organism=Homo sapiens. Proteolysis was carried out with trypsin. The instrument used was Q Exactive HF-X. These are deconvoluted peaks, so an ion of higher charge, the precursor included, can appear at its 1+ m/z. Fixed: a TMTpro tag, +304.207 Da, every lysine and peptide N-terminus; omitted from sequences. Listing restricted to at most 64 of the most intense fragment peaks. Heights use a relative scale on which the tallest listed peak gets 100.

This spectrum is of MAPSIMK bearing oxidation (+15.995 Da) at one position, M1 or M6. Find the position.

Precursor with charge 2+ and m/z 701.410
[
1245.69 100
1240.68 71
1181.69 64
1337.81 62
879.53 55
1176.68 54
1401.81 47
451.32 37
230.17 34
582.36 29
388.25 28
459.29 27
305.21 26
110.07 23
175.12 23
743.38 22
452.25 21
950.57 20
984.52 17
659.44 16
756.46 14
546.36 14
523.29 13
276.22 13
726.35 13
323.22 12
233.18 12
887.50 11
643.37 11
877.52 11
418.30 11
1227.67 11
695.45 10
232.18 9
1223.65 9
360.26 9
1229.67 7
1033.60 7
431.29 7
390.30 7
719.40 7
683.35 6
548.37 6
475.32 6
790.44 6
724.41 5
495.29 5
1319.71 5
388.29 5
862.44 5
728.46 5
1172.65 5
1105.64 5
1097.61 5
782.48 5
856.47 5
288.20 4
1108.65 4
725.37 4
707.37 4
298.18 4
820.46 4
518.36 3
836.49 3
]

Judged by b1 at 452.25, y2 at 582.36 and y5 at 879.53, the fit is to M1 and not to M6. Site: M1. Peptide: M(ox)APSIMK.

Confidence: very strong
Peaks accounted for: 305.21 -> tag ion, 451.32 -> y1, 452.25 -> b1, 459.29 -> b2-CH4SO, 495.29 -> a2, 523.29 -> b2, 582.36 -> y2, 643.37 -> b4-CH4SO, 695.45 -> y3, 707.37 -> b4, 756.46 -> b5-CH4SO, 782.48 -> y4, 820.46 -> b5, 879.53 -> y5, 887.50 -> b6-CH4SO, 950.57 -> y6, 1401.81 -> precursor